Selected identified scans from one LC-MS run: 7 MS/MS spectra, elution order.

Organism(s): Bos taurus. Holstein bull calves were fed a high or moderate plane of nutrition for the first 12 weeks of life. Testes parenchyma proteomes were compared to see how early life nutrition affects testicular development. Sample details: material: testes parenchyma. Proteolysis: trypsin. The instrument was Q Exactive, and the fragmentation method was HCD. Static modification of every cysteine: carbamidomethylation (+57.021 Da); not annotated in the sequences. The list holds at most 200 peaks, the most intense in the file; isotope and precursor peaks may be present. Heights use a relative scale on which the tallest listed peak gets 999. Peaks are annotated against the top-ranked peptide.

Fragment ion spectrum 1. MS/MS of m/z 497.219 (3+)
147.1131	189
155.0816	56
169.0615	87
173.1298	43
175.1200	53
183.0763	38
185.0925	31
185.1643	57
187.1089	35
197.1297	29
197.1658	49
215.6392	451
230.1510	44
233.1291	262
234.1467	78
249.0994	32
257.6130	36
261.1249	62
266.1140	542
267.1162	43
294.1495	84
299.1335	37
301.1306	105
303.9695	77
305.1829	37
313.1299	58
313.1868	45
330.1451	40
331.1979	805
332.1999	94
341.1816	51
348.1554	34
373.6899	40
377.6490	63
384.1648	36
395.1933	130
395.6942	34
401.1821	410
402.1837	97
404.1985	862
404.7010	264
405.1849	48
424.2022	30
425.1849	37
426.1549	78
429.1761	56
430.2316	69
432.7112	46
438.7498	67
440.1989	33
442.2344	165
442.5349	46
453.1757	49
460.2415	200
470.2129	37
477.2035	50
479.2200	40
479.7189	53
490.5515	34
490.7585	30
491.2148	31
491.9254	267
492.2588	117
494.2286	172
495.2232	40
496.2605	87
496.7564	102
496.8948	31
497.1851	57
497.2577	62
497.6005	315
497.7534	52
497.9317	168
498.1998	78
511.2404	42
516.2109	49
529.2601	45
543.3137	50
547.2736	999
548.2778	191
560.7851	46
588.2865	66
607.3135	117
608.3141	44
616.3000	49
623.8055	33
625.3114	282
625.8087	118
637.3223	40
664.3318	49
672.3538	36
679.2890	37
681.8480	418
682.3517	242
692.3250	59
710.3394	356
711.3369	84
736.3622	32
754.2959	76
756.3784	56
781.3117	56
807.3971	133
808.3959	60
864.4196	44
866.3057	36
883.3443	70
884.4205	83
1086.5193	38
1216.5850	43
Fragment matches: y1 +K (147.1131) | y2 +M(ox) (294.1495) | y4 +AE (494.2286) | y5 +L (607.3135) | y6 +E (736.3622) | b3 +CQH (426.1549) | b4²⁺ +A (249.0994) | b5²⁺ +Q (313.1299) | b6 +E (754.2959) | b6²⁺ (377.6490) | b7 +E (883.3443) | y2-CH4SO (230.1510) | y3-H2O (405.1849) | y4-CH4SO (430.2316) | y4-NH3 (477.2035) | y5-CH4SO (543.3137) | y6-CH4SO (672.3538) | y7-H2O²⁺ (424.2022) | b7-NH3 (866.3057) | parent-H2O³⁺ (491.2148) | y5 M+1 (608.3141)
Assignment: CQHAQEELAEM(ox)K
ID confidence: 0.90
Calculated mass: 1488.6337 Da
Explained intensity: 11%
Source protein: Retinoic acid induced 14 (RAI14, F1N0H4)
Apparently also in the isolation window: EGPYSEPSK, charge 2, m/z 497.23; its peaks: y2 (234.1467) | y3 (331.1979) | y4 (460.2415) | y5 (547.2736) | y6 (710.3394)

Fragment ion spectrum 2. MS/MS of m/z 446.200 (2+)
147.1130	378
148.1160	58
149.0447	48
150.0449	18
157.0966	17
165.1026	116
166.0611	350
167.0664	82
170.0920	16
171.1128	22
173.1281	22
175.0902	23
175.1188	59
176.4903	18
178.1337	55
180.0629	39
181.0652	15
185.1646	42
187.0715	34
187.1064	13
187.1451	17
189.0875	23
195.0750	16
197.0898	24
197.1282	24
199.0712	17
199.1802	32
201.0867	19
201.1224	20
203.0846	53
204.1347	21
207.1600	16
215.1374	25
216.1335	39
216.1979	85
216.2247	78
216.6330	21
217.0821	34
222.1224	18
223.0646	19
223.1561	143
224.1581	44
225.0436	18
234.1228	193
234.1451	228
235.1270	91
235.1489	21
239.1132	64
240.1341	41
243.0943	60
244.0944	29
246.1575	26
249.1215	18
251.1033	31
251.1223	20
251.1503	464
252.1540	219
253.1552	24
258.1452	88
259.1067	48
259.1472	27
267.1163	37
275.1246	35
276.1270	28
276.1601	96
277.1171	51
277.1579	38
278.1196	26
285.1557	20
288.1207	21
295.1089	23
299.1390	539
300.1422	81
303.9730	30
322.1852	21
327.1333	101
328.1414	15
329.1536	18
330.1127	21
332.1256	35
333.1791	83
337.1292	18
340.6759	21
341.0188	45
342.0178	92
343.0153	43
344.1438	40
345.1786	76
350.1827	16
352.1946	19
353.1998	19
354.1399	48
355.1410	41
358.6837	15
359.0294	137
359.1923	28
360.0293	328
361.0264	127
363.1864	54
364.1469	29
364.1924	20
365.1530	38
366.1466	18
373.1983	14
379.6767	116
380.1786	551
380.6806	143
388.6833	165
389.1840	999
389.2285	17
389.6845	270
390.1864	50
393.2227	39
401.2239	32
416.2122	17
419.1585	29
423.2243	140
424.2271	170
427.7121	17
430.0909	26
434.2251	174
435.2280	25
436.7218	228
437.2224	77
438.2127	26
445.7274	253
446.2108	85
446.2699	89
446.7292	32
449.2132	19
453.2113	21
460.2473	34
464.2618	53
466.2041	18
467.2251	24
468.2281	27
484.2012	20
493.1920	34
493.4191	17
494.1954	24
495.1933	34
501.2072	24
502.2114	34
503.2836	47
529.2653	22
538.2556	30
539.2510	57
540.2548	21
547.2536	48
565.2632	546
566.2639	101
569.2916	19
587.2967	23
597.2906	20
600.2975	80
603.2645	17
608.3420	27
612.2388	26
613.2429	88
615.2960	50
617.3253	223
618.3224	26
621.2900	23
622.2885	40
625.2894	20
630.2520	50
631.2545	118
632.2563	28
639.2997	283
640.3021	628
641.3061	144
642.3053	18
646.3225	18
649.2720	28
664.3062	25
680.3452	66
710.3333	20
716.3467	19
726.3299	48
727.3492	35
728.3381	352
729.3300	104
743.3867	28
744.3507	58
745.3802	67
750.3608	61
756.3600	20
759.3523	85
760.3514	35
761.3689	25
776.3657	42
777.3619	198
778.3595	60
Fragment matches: y1 +K (147.1130) | y2 +S (234.1451) | y3 +E (363.1864) | y4 +A (434.2251) | y5 +M (565.2632) | y6 +Y (728.3381) | b2 +YY (327.1333) | y2-H2O (216.1335) | y3-H2O (345.1786) | y4-H2O (416.2122) | y5-H2O (547.2536) | a2 (299.1390) | int. AES (288.1207) | int. MAE (332.1256) | int. YMA (366.1466) | int. MAES (419.1585) | int. YMAE (495.1933) | y1 M+1 (148.1160) | y2 M+1 (235.1489) | a2 M+1 (300.1422) | y3 M+1 (364.1924) | y4 M+1 (435.2280) | y5 M+1 (566.2639)
Assignment: YYMAESK
ID confidence: 0.99
Calculated mass: 890.3844 Da
Explained intensity: 20%
Source protein: Cytochrome b5 type B (CYB5B, A0ABI0P008)

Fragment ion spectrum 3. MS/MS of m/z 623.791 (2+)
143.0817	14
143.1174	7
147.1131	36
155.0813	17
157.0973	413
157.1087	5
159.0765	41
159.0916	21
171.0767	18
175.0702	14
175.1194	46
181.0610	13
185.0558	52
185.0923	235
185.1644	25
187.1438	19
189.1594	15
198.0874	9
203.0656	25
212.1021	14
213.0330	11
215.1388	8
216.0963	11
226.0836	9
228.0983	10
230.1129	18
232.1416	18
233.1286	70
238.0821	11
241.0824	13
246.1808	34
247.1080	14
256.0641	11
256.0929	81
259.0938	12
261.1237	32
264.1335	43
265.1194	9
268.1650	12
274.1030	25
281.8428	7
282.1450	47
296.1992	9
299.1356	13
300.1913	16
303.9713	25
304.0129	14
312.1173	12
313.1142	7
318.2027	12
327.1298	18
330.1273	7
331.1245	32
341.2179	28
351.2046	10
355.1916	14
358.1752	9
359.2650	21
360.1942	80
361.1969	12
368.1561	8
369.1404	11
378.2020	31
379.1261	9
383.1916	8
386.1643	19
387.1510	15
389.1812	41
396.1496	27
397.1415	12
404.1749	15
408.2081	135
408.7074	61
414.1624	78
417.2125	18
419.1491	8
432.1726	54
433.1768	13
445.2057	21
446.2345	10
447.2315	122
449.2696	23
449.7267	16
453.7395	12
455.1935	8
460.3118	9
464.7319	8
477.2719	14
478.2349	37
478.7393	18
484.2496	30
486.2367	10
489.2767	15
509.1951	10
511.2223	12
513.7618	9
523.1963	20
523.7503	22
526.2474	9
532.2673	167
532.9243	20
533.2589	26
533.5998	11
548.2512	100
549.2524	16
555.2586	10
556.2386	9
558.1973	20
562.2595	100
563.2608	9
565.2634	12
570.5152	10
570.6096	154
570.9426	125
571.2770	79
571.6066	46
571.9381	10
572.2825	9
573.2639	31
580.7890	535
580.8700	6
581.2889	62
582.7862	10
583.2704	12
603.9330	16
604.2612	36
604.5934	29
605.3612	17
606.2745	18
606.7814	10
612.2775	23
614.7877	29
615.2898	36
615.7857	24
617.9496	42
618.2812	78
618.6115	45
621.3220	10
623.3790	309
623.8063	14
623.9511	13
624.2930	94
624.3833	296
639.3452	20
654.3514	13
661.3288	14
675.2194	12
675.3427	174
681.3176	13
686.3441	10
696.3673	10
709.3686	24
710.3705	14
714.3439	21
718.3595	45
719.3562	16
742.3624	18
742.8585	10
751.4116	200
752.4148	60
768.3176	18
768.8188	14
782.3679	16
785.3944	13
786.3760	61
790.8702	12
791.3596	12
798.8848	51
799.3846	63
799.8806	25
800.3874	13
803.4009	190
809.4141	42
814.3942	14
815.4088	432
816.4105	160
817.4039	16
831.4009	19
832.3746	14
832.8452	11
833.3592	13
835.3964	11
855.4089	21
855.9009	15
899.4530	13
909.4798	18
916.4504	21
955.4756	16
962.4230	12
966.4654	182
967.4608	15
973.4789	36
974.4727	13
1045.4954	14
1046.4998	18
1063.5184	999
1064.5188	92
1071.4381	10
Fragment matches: y1 +R (175.1194) | y4 +PM(ox)E (548.2512) | y5 +L (661.3288) | y6 +G (718.3595) | y7 +P (815.4088) | y7²⁺ (408.2081) | y8 +T (916.4504) | y9 +G (973.4789) | b2 +DS (203.0656) | b3 +A (274.1030) | b4 +G (331.1245) | b5 +T (432.1726) | y1-H2O (157.1087) | y4-CH4SO (484.2496) | y7-CH4SO (751.4116) | y8-H2O²⁺ (449.7267) | y9-CH4SO (909.4798) | y9-H2O (955.4756) | y9-H2O²⁺ (478.2349) | y10-H2O²⁺ (513.7618) | b2-H2O (185.0558) | b3-H2O (256.0929) | b4-H2O (313.1142) | b5-H2O (414.1624) | b8-H2O (681.3176) | a2 (175.0702) | a5 (404.1749) | parent-H2O²⁺ (614.7877) | y7²⁺ M+1 (408.7074) | b5 M+1 (433.1768) | y9-H2O²⁺ M+1 (478.7393) | y4 M+1 (549.2524) | parent-H2O²⁺ M+1 (615.2898) | parent-H2O²⁺ M+2 (615.7857) | y6 M+1 (719.3562) | y7-CH4SO M+1 (752.4148) | y7 M+1 (816.4105)
Assignment: DSAGTPGLPM(ox)ER
ID confidence: 0.99
Calculated mass: 1245.5660 Da
Explained intensity: 22%
Source protein: Agrin (AGRN, A0A3Q1LTY7)
Apparently also in the isolation window: SPPYQLDSQGR, charge 2, m/z 624.30; its peaks: b2 (185.0923) | y2 (232.1416) | b3 (282.1450) | b4 (445.2057) | y4 (447.2315) | y5 (562.2595) | b5 (573.2639) | y6 (675.3427) | y7 (803.4009) | y8 (966.4654) | y9 (1063.5184)

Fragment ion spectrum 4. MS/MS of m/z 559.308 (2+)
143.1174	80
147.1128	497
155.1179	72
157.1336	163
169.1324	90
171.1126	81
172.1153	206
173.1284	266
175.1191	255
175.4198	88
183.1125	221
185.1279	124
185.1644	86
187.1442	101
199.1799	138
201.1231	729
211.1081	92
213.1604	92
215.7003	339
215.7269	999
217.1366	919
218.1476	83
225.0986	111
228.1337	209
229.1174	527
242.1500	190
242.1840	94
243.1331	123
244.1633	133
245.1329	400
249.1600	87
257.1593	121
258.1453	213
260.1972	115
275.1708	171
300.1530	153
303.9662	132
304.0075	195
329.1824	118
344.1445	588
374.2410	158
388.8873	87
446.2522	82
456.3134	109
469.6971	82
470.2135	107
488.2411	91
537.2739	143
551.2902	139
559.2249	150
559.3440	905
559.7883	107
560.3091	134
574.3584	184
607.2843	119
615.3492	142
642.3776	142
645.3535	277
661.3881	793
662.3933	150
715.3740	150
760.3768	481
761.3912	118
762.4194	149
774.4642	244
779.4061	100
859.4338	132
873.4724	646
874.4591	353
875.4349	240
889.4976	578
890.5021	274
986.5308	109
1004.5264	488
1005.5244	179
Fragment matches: y1 +K (147.1128) | y2 +Q (275.1708) | y3 +V (374.2410) | y5 +SI (574.3584) | y6 +S (661.3881) | y7 +L (774.4642) | y8 +D (889.4976) | y9 +D (1004.5264) | b2 +LD (229.1174) | b3 +D (344.1445) | y2-H2O (257.1593) | y2-NH3 (258.1453) | b2-H2O (211.1081) | a2 (201.1231) | y6 M+1 (662.3933) | y8 M+1 (890.5021) | y9 M+1 (1005.5244)
Assignment: LDDLSSIVQK
ID confidence: 0.99
Calculated mass: 1116.6027 Da
Explained intensity: 34%
Source protein: Nuclear RNA export factor 1 (NXF1, Q1RMS5)

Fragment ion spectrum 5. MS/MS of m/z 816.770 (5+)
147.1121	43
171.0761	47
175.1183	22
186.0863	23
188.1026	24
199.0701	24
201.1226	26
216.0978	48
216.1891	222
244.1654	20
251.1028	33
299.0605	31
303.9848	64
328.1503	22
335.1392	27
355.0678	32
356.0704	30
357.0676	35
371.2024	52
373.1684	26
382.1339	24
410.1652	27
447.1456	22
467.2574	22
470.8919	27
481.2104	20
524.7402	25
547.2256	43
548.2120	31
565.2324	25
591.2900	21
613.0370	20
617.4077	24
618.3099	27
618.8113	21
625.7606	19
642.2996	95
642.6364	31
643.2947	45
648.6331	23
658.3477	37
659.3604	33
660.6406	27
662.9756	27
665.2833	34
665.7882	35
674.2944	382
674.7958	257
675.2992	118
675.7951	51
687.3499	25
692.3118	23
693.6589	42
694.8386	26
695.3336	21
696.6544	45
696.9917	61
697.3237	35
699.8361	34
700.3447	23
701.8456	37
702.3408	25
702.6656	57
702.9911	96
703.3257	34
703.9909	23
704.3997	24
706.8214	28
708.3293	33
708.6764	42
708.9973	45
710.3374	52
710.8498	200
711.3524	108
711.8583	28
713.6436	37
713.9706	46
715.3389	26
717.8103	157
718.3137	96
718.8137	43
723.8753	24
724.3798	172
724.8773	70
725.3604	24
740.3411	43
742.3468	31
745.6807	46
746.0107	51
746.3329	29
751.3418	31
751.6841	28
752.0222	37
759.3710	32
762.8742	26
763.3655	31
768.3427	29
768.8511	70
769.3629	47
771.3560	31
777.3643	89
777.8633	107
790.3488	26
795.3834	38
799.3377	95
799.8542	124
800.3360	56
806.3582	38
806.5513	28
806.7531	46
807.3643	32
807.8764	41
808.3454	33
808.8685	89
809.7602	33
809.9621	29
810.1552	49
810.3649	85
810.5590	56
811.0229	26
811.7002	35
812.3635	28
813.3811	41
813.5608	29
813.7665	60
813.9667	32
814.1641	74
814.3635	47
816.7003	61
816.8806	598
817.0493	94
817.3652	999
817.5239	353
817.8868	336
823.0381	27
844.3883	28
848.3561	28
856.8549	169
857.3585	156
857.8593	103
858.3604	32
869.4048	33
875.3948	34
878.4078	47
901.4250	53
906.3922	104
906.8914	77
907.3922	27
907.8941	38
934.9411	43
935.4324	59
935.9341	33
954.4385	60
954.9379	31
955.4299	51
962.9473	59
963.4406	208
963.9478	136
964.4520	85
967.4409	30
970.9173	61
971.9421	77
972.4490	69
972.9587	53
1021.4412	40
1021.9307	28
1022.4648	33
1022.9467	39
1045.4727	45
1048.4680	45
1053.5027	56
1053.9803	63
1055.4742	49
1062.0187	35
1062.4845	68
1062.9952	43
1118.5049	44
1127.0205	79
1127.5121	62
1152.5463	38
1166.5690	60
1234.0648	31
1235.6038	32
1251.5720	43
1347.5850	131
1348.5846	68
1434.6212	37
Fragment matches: y1 +K (147.1121) | y3 +SH (371.2024) | y6 +SSL (658.3477) | y8 +QD (901.4250) | y9 +M(ox) (1048.4680) | y9²⁺ (524.7402) | y11²⁺ +SD (625.7606) | y12 +P (1347.5850) | y12²⁺ (674.2944) | y13 +S (1434.6212) | y13²⁺ (717.8103) | y14²⁺ +Y (799.3377) | y15²⁺ +D (856.8549) | y16²⁺ +V (906.3922) | y17²⁺ +E (970.9173) | y18²⁺ +T (1021.4412) | y19³⁺ +P (713.6436) | b2 +(pyro)-QS (199.0701) | b5 +PDH (548.2120) | y4-NH3 (467.2574) | y12-CH4SO²⁺ (642.2996) | y12-H2O²⁺ (665.2833) | y12-NH3²⁺ (665.7882) | y14-H2O²⁺ (790.3488) | y15-NH3²⁺ (848.3561) | b10-H2O (955.4299) | a2 (171.0761) | int. GAG (186.0863) | int. PTE (328.1503) | y12²⁺ M+1 (674.7958) | y12²⁺ M+2 (675.2992) | y12²⁺ M+3 (675.7951) | y13²⁺ M+1 (718.3137) | y13²⁺ M+2 (718.8137) | y15²⁺ M+1 (857.3585) | y15²⁺ M+2 (857.8593) | y15²⁺ M+3 (858.3604) | y16²⁺ M+1 (906.8914) | y16²⁺ M+2 (907.3922) | y16²⁺ M+3 (907.8941) | y12 M+1 (1348.5846)
Assignment: (pyro)-QSPDHPTVGAGM(ox)LHITENGPTEVDYSPSDM(ox)QDSSLSHK
ID confidence: 0.90
Calculated mass: 4078.7797 Da
Explained intensity: 25%
Source protein: Microtubule associated protein 1B (MAP1B, A0A3Q1MTY6)

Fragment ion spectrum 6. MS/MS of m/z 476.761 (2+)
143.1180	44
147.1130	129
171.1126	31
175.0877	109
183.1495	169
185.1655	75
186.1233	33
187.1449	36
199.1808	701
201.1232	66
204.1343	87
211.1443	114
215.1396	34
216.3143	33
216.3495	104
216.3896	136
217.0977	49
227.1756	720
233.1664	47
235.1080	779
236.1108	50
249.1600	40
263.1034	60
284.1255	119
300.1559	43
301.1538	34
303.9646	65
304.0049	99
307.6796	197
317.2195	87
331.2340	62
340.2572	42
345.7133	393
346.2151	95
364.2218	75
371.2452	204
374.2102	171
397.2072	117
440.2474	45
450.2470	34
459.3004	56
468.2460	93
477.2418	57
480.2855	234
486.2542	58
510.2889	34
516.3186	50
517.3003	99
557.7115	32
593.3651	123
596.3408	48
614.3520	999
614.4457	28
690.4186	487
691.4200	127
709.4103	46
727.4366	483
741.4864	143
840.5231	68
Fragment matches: y1 +K (147.1130) | y2 +G (204.1343) | y3 +L (317.2195) | y4 +Y (480.2855) | y5 +L (593.3651) | y6 +P (690.4186) | y6²⁺ (345.7133) | b2 +DF (263.1034) | y2-H2O (186.1233) | a2 (235.1080) | parent-NH3²⁺ (468.2460) | int. PLY (374.2102) | a2 M+1 (236.1108) | y6²⁺ M+1 (346.2151) | y6 M+1 (691.4200)
Assignment: DFPLYLGK
ID confidence: 0.99
Calculated mass: 951.5066 Da
Explained intensity: 34%
Source protein: Mediator of DNA damage checkpoint protein 1 (MDC1, E1BI26)

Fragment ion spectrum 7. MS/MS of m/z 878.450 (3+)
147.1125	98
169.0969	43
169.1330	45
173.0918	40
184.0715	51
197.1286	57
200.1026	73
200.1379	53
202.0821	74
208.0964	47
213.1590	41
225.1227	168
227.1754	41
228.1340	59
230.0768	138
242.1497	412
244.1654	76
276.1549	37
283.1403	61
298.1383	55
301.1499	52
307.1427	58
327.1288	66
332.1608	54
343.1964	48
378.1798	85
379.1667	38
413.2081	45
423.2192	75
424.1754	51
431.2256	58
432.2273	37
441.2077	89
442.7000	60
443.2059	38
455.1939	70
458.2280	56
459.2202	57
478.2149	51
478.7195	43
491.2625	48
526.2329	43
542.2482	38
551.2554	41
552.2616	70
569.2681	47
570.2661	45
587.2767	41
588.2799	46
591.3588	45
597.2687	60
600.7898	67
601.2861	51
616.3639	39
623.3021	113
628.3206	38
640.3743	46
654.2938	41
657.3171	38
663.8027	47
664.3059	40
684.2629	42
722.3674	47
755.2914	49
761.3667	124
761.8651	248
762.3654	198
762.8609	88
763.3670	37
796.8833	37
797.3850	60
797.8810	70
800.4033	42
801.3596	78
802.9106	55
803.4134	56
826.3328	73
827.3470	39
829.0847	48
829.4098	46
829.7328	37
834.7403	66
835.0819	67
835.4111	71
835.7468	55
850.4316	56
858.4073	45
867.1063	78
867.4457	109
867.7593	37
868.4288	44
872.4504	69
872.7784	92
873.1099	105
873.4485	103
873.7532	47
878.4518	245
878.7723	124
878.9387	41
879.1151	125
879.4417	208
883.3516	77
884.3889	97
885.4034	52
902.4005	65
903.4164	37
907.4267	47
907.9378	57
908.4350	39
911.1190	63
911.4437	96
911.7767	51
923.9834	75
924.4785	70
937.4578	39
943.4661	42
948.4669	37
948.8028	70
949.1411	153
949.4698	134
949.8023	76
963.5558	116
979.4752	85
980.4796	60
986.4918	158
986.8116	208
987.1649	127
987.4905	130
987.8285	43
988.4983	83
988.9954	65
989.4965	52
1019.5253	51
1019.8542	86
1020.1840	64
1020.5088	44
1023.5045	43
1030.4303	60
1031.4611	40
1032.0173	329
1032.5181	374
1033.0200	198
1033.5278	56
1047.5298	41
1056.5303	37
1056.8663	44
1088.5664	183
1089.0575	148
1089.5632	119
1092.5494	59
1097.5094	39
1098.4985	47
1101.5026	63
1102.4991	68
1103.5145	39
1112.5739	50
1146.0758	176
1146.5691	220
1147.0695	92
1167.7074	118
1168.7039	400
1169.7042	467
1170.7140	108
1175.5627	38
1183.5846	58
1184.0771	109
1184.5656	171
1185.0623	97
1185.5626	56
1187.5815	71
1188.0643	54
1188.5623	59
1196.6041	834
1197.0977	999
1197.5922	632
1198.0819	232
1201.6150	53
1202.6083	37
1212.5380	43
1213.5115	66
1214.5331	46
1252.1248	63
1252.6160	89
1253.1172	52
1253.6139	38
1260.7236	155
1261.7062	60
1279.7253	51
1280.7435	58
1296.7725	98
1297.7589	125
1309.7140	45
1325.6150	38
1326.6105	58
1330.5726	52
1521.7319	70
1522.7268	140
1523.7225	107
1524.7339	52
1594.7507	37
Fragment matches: y1 +K (147.1125) | y2 +E (276.1549) | y3 +F (423.2192) | y4 +E (552.2616) | y5 +A (623.3021) | y6 +V (722.3674) | y7 +Q (850.4316) | y8 +E (979.4752) | y9 +L (1092.5494) | y13²⁺ (802.9106) | y15²⁺ +LE (923.9834) | y17²⁺ +SE (1032.0173) | y18²⁺ +I (1088.5664) | y19²⁺ +D (1146.0758) | y20²⁺ +T (1196.6041) | b2 +LQ (242.1497) | b3 +T (343.1964) | b4 +D (458.2280) | y17-NH3²⁺ (1023.5045) | y20-H2O²⁺ (1187.5815) | y20-NH3²⁺ (1188.0643) | y21-NH3²⁺ (1252.1248) | b2-NH3 (225.1227) | parent-H2O³⁺ (872.4504) | parent³⁺ (878.4518) | y13²⁺ M+1 (803.4134) | parent-H2O³⁺ M+1 (872.7784) | parent-H2O³⁺ M+2 (873.1099) | parent-H2O³⁺ M+3 (873.4485) | y15²⁺ M+1 (924.4785) | y8 M+1 (980.4796) | y17²⁺ M+1 (1032.5181) | y17²⁺ M+2 (1033.0200) | y17²⁺ M+3 (1033.5278) | y19²⁺ M+1 (1146.5691) | y19²⁺ M+2 (1147.0695) | y20-NH3²⁺ M+1 (1188.5623) | y20²⁺ M+1 (1197.0977) | y20²⁺ M+2 (1197.5922) | y21-NH3²⁺ M+1 (1252.6160) | y21-NH3²⁺ M+2 (1253.1172) | y21-NH3²⁺ M+3 (1253.6139)
Assignment: LQTDISELENRELLEQVAEFEK
ID confidence: 0.99
Calculated mass: 2632.3232 Da
Explained intensity: 37%
Source protein: Leucine zipper transcription factor-like protein 1 (LZTFL1, Q3ZBL4)